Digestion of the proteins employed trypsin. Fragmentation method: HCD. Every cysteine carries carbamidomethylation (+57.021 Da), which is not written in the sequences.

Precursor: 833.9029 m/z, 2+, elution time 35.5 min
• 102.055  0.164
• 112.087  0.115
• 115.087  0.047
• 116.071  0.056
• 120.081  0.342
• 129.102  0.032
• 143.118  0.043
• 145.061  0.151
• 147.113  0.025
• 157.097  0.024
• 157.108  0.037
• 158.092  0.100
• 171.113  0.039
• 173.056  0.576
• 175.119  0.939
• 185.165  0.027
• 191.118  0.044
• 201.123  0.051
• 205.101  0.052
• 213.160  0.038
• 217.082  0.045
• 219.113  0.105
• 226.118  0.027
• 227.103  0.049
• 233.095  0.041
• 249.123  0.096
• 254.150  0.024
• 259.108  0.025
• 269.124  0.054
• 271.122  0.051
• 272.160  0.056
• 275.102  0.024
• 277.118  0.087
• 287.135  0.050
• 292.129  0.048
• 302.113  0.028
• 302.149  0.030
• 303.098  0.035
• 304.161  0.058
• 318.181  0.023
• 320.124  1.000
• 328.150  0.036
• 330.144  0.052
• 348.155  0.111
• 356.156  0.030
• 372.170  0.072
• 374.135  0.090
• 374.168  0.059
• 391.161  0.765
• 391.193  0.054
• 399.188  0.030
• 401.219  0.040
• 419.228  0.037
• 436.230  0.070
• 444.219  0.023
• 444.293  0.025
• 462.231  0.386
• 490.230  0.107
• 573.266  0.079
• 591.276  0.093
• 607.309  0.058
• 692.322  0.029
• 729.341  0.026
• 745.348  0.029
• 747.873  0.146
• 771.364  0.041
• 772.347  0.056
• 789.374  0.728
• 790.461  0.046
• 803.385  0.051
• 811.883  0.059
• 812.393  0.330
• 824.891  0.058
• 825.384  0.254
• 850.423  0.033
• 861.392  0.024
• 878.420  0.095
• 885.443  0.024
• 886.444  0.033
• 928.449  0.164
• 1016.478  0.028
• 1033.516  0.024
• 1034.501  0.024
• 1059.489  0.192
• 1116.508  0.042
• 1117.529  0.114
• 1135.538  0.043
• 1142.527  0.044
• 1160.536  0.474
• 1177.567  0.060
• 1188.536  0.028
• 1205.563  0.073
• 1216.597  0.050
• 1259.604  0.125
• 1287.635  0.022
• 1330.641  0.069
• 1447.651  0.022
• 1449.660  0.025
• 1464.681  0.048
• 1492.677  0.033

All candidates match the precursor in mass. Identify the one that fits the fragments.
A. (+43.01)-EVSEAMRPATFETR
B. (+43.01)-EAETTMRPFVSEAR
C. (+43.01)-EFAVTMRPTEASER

C, sequence (+43.01)-EFAVTMRPTEASER. How many b and y ions does each candidate match? 4 for A, 6 for B and 16 for C.

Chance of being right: 0.99
Identified fragments:
y1: 175.12
y2: 304.16
y3: 391.19
y4: 462.23
y6: 692.32
y7: 789.37
y10: 1177.57
y13^2: 747.87
b1: 173.06
b2: 320.12
b3: 391.16
b4: 490.23
b5: 591.28
b7: 878.42
b10: 1205.56
b13: 1492.68
y1-18: 157.11
y1-17: 158.09
y2-17: 287.14
y3-17: 374.17
y4-18: 444.22
y7-18: 771.36
y7-17: 772.35
y8-17: 928.45
y10-17: 1160.54
y11-17: 1259.60
y12-17: 1330.64
b2-18: 302.11
b5-18: 573.27
b7-17: 861.39
b9-17: 1059.49
b10-17: 1188.54
a1: 145.06
a2: 292.13
a7: 850.42
a13: 1464.68
precursor-18^2: 824.89
precursor-17^2: 825.38
int(AV-28): 143.12
int(AV): 171.11
int(FA-28): 191.12
int(VT): 201.12
int(TM-28): 205.10
int(SE): 217.08
int(FA): 219.11
int(TM): 233.10
int(AVT-18): 254.15
int(AVT): 272.16
int(FAV): 318.18
int(PTE): 328.15
int(PTEA): 399.19
int(FAVT): 419.23
imm. E: 102.06
imm. R-17: 112.09
imm. F: 120.08